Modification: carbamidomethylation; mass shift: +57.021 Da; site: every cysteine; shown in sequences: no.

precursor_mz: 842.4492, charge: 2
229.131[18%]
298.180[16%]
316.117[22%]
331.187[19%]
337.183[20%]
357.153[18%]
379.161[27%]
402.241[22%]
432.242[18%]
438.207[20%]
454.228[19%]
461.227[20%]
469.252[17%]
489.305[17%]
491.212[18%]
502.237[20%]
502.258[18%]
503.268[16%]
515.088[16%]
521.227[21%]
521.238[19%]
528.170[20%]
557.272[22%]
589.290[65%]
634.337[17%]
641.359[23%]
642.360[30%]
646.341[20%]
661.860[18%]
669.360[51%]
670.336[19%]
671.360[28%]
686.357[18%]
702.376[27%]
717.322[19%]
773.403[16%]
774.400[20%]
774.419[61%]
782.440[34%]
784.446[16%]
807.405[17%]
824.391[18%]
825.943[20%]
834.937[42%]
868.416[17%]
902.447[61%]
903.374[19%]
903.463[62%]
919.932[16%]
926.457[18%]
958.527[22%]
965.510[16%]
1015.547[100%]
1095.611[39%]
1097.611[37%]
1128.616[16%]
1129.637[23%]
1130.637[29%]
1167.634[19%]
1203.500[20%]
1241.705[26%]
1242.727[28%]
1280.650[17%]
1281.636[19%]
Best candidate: GPGGSSLLIEALSNSGPK
Confidence in the match: fairly confident
Calculated mass: 1682.8839 Da; Intensity explained: 29%; Backbone bonds with an ion: 8 of 17; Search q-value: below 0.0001; Neutral mass: 1682.884 Da; Residues the ladder does not order: G1-S6, N14-K18
Fragment annotation:
- 502.258: y5
- 589.290: y6
- 641.359: a8
- 669.360: b8
- 702.376: y7
- 773.403: y8
- 782.440: b9
- 902.447: y9
- 1015.547: y10
- 1095.611: b12
- 1128.616: y11
- 1241.705: y12

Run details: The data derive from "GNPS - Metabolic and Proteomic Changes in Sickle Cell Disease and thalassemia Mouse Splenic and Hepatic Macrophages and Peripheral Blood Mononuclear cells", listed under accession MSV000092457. Organism: Mus musculus. Recorded for this sample: material: spleen macrophages; health: beta-thalassemia; genotype: Hbbth3/+ (heterozygous beta1/beta2 globin deletion). The proteins had been digested by trypsin. Note that the instrument was timsTOF Pro 2.